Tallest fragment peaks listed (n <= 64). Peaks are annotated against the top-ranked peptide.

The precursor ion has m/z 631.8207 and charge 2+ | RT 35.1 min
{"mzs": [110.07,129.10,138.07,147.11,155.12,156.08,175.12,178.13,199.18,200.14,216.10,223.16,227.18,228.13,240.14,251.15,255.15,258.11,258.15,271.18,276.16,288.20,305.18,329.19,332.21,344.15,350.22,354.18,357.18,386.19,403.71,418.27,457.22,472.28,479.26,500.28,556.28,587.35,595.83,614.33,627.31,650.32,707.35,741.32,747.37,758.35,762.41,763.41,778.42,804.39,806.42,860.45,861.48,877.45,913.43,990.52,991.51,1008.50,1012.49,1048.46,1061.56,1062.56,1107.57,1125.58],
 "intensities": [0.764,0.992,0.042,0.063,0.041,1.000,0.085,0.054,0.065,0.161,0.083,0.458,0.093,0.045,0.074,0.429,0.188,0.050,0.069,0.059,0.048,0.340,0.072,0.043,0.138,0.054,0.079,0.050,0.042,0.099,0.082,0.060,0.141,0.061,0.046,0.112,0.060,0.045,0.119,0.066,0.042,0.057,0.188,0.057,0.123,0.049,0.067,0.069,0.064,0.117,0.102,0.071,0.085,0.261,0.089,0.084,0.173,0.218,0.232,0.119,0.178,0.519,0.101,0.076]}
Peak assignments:
imm(H) 110.07
y1-H2O 138.07
y1 156.08
a2 223.16
b2 251.15
y2 255.15
b3-H2O 332.21
b3 350.22
b6++ 354.18
y3 386.19
b7++ 403.71
y4 457.22
b4 479.26
b6 707.35
a7 778.42
b7 806.42
b8 877.45
y8 913.43
b9 1008.50
y9 1012.49
b10 1107.57
y10 1125.58
Matches:
- HLVENNVAMVH (0.99)
Elemental formula: C54H87N17O16S | Calculated mass: 1261.6237 Da | Precursor mass error: +2.5 ppm | Bond coverage: 9 of 10 | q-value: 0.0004 | Protein match: Vitellogenin 2 (vtg2, Q1MTC4) | Residues: 316-326 | Organism: Danio rerio | Neutral mass: 1261.627 Da

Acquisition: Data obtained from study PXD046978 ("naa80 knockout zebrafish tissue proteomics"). Sample: Danio rerio. Sample details: material: gut; genotype: wild type. The digestion used trypsin. Which instrument and fragmentation? Orbitrap Exploris 480 and HCD.